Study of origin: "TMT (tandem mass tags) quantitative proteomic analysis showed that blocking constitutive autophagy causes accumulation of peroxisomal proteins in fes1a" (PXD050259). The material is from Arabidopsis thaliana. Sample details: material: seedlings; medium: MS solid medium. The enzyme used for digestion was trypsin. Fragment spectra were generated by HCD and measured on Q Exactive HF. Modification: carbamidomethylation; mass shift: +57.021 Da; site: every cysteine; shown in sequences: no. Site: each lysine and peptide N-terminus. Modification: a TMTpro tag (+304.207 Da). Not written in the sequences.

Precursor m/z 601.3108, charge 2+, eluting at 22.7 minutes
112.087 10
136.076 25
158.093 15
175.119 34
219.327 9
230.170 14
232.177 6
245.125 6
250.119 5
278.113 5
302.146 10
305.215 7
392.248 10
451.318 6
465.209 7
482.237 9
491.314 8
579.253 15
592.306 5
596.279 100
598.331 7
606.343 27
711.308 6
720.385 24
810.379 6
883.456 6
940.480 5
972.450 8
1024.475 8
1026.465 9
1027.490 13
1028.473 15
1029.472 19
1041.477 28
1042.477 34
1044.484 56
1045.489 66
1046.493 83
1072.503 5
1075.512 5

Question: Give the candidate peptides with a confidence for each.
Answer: SVDNYGSR
How sure: 0.99

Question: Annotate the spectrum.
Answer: R-NH3 immonium at 112.087; Y immonium at 136.076; y_1-NH3 at 158.093; y_1 at 175.119; y_2-NH3 at 245.125; internal-NY-CO at 250.119; internal-NY at 278.113; y_3-NH3 at 302.146; cleaved tag at 305.215; b_1 at 392.248; y_4-NH3 at 465.209; y_4 at 482.237; b_2 at 491.314; y_5-NH3 at 579.253; precursor-H2O^2 at 592.306; y_5 at 596.279; b_3 at 606.343; y_6 at 711.308; b_4 at 720.385; y_7 at 810.379; b_5 at 883.456; b_6 at 940.480

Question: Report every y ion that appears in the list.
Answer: y1, y4, y5, y6 and y7.